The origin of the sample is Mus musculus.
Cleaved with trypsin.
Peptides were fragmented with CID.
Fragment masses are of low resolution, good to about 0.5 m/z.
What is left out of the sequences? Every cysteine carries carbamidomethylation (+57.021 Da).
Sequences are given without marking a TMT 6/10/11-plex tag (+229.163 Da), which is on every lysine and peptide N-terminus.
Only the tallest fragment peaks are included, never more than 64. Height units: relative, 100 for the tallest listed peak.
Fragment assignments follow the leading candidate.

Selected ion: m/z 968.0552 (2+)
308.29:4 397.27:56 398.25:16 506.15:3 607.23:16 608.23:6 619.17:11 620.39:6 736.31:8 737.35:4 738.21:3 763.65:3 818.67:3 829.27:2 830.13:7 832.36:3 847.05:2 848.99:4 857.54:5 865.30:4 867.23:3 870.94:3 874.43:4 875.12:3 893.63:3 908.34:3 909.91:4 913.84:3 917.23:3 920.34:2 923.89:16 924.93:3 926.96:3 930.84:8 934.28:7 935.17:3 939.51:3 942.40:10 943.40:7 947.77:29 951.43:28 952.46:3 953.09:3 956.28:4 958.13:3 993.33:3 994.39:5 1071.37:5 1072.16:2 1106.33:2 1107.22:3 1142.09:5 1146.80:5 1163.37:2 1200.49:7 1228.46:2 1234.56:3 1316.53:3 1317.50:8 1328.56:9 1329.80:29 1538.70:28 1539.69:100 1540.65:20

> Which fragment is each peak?
397.27,y4
607.23,y6
736.31,y7
865.30,y8
993.33,y9
1316.53,y12
506.15,b2
619.17,b3
829.27,b5
942.40,b6
1328.56,b9
1538.70,b11
398.25,y4 iso1
608.23,y6 iso1
737.35,y7 iso1
943.40,b6 iso1

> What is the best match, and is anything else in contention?
EFLPILQEEPLPPLA [secure]